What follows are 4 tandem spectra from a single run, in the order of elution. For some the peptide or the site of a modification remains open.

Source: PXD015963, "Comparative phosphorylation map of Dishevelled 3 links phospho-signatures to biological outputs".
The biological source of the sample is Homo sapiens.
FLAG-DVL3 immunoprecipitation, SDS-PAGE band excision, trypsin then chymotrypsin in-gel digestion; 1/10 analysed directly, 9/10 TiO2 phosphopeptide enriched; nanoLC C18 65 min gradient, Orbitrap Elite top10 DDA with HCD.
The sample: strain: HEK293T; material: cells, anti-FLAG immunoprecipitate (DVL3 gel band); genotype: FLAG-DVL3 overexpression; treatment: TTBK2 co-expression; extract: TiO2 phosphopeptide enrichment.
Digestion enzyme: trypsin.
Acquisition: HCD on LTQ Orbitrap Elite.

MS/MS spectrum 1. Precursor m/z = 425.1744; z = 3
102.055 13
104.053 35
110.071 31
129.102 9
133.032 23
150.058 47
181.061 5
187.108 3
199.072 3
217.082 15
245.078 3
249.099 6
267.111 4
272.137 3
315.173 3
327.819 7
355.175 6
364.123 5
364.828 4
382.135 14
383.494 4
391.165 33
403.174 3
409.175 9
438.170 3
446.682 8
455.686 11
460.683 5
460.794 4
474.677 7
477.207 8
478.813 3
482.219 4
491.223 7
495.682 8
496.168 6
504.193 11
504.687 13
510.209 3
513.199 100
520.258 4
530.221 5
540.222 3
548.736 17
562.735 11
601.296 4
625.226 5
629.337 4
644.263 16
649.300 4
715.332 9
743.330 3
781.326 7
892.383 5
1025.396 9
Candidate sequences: {"DEHNEERDVM": "high"}
Monoisotopic mass: 1272.5041 Da; Backbone bonds with an ion: 7 of 9; Precursor neutral mass: 1272.501 Da; Termini: one end was not made by the enzyme
Marked peaks:
m/z 102.06: immonium E
m/z 104.05: immonium M
m/z 110.07: immonium H
m/z 150.06: y1
m/z 217.08: a2
m/z 245.08: b2
m/z 249.10: internal EH-H2O
m/z 267.11: internal EH
m/z 272.14: internal RD
m/z 364.12: b3-H2O
m/z 382.14: b3
m/z 446.68: b7-H2O 2+
m/z 455.69: b7 2+
m/z 504.19: b8-H2O 2+
m/z 504.69: b8-NH3 2+
m/z 513.20: b8 2+
m/z 520.26: y4
m/z 530.22: internal EERD
m/z 562.74: b9 2+
m/z 625.23: b5
m/z 649.30: y5
m/z 892.38: y7
m/z 1025.40: b8

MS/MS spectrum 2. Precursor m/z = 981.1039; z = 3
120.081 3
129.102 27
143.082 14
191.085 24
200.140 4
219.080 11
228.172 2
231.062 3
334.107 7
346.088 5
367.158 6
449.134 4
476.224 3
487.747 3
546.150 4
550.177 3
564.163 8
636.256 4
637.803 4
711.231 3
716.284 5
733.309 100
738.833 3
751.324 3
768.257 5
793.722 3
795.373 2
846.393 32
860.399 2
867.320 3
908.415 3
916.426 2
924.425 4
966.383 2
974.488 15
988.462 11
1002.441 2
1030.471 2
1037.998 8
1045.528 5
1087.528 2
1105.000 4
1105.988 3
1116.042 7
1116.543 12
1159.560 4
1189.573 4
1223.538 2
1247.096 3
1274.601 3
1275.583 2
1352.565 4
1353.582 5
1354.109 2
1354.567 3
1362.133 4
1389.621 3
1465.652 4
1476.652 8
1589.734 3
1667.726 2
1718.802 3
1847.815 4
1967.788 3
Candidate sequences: {"SMDDDFGVVKEEISDDNAKLPC[+57.0215]FN[-17.0265]GR": "medium"}
Precursor neutral mass: 2940.290 Da
Marked peaks:
m/z 120.08: immonium F
m/z 191.09: a2
m/z 200.14: internal AK
m/z 219.08: b2
m/z 228.17: internal VK
m/z 231.06: internal DD
m/z 334.11: b3
m/z 346.09: internal DDD
m/z 367.16: y6 2+
m/z 449.13: b4
m/z 476.22: y4
m/z 487.75: y8 2+
m/z 546.15: b5-H2O
m/z 564.16: b5
m/z 636.26: y5
m/z 637.80: y11 2+
m/z 711.23: b6
m/z 716.28: y6-NH3
m/z 733.31: y6
m/z 738.83: y13 2+
m/z 768.26: b7
m/z 795.37: y14 2+
m/z 846.39: y7
m/z 867.32: b8
m/z 908.42: y24 3+
m/z 924.43: y16 2+
m/z 966.38: b9
m/z 974.49: y8
m/z 988.46: y17 2+
m/z 1038.00: y18 2+
m/z 1045.53: y9
m/z 1087.53: y19 2+
m/z 1105.00: b20 2+
m/z 1116.04: y20 2+
m/z 1116.54: y20 2+ M+1
m/z 1159.56: y10
m/z 1189.57: y21 2+
m/z 1223.54: b11
m/z 1247.10: y22 2+
m/z 1274.60: y11
m/z 1352.57: b12
m/z 1362.13: y24 2+
m/z 1389.62: y12
m/z 1465.65: b13
m/z 1476.65: y13
m/z 1589.73: y14
m/z 1667.73: b15
m/z 1718.80: y15
m/z 1847.82: y16

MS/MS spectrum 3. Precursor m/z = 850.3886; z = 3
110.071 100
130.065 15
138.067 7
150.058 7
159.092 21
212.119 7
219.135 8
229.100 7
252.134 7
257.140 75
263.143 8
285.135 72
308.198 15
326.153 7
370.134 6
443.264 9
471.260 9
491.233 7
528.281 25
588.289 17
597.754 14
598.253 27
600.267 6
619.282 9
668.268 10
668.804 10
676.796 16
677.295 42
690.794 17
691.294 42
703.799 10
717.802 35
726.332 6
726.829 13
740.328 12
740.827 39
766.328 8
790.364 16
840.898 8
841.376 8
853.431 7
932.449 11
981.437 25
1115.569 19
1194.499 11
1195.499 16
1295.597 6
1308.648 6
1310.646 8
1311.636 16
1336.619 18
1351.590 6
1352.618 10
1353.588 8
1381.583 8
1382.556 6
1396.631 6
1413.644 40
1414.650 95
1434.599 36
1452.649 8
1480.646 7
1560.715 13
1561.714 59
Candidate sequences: {"SHHTHPS[+79.9663]YGPPGVPPLYGPPMLM": "medium", "S[+79.9663]HHTHPSYGPPGVPPLYGPPMLM": "very low"}
The fragments leave the site open.
Precursor neutral mass: 2548.144 Da
Marked peaks (first sequence):
m/z 110.07: immonium H
m/z 150.06: y1
m/z 252.13: internal GPP
m/z 263.14: y2
m/z 308.20: internal PPL
m/z 326.15: internal PPM
m/z 471.26: internal PPLY
m/z 491.23: y4
m/z 528.28: internal PPLYG
m/z 588.29: y5
m/z 600.27: b5
m/z 619.28: b12-H3PO4 2+
m/z 668.27: b12 2+
m/z 717.80: b13 2+
m/z 766.33: b14 2+
m/z 932.45: b18-H3PO4 2+
m/z 981.44: b18 2+
m/z 1115.57: y10
m/z 1336.62: b13-H3PO4
m/z 1434.60: b13

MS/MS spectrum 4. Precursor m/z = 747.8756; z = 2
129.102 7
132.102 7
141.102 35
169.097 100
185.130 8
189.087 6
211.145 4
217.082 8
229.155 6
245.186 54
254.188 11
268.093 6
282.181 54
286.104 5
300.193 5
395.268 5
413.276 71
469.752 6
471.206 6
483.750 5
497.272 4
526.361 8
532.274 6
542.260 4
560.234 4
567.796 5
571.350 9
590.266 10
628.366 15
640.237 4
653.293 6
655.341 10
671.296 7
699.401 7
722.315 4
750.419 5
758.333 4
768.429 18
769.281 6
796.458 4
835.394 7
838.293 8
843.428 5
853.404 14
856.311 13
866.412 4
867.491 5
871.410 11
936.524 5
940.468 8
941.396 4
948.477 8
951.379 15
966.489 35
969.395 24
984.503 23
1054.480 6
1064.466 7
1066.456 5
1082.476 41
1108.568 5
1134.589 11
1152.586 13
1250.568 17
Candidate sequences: {"DTS[+79.9663]AGKESILPALL": "fairly high"}
Monoisotopic mass: 1493.7378 Da; Backbone bonds with an ion: 9 of 13; Precursor neutral mass: 1493.737 Da; Termini: one end was not made by the enzyme
Marked peaks:
m/z 132.10: y1
m/z 141.10: internal PA-CO
m/z 169.10: internal PA
m/z 185.13: internal AL
m/z 189.09: a2
m/z 211.15: internal LP
m/z 217.08: b2
m/z 245.19: y2
m/z 282.18: internal LPA
m/z 286.10: b3-H3PO4
m/z 395.27: y4-H2O
m/z 413.28: y4
m/z 526.36: y5
m/z 542.26: b6-H3PO4
m/z 590.27: b11 2+
m/z 640.24: b6
m/z 671.30: b7-H3PO4
m/z 758.33: b8-H3PO4
m/z 769.28: b7
m/z 838.29: b8-H2O
m/z 856.31: b8
m/z 871.41: b9-H3PO4
m/z 941.40: a9
m/z 951.38: b9-H2O
m/z 969.40: b9
m/z 984.50: b10-H3PO4
m/z 1054.48: a10
m/z 1064.47: b10-H2O
m/z 1082.48: b10
m/z 1152.59: b12-H3PO4
m/z 1250.57: b12